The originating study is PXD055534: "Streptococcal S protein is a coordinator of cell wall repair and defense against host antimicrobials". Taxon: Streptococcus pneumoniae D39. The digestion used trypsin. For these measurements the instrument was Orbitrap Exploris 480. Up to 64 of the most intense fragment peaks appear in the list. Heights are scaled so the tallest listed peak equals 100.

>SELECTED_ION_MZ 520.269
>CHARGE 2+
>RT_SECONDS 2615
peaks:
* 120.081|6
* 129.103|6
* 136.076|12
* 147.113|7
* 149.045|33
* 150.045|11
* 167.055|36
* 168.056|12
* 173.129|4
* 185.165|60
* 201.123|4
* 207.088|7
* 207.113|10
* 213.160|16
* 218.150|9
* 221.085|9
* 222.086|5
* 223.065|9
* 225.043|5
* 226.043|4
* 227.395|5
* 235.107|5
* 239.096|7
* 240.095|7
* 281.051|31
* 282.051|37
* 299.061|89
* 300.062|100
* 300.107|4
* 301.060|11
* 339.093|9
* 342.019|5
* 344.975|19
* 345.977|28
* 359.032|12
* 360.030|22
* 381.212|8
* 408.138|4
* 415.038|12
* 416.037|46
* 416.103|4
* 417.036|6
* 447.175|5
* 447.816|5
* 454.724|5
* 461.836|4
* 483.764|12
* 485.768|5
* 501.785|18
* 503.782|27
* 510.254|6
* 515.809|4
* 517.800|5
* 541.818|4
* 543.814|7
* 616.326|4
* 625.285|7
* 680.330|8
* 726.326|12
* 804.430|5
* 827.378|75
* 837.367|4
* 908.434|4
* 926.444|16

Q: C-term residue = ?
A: K (lysine).

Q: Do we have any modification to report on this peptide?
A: Modifications to report: none.

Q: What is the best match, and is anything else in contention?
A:
1. IVTTDEYAK	99%

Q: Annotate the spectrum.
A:
827.378,y7
185.165,a2
926.444,y8
213.160,b2
726.326,y6
136.076,immonium Y
218.150,y2
381.212,y3
147.113,y1
625.285,y5
129.103,y1-H2O
510.254,y4
447.175,int(TTDE)
454.724,y8-H2O 2+
408.138,int(DEY)
908.434,y8-H2O
201.123,y2-NH3

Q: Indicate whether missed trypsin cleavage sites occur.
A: No.